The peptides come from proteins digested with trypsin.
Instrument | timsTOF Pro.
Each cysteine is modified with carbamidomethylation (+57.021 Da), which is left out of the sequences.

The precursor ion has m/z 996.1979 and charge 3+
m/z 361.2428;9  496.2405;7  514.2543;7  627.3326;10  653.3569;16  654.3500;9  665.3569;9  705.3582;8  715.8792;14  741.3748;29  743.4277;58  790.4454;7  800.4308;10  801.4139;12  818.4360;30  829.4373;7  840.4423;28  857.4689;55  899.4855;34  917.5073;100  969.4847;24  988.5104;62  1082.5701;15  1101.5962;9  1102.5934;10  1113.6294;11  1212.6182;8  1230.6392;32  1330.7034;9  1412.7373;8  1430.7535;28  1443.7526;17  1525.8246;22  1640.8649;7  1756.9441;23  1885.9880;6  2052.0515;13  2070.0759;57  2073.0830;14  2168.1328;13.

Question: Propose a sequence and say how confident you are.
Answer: VFSLNSGLVPVTDTINVEIMNPDGITLK [99%]

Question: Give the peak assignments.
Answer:
ion	m/z
y3	361.2428
internal PVTDTI	627.3326
y12^2	665.3569
b7	705.3582
y7	743.4277
a8	790.4454
b8-H2O	800.4308
b8-NH3	801.4139
b8	818.4360
y15^2	829.4373
y8-NH3	840.4423
y8	857.4689
b9	917.5073
y9	988.5104
y10	1101.5962
y10 isotope	1102.5934
b11	1113.6294
y11-H2O	1212.6182
y11	1230.6392
b14-H2O	1412.7373
b14	1430.7535
y13	1443.7526
b15-H2O	1525.8246
b16-NH3	1640.8649
b17	1756.9441
b18	1885.9880
y19-H2O	2052.0515
y19	2070.0759

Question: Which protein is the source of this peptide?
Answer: Complement C3 isoform X1 (LOC106564830, A0A1S3L7F1, Salmo salar), residues 151 to 178.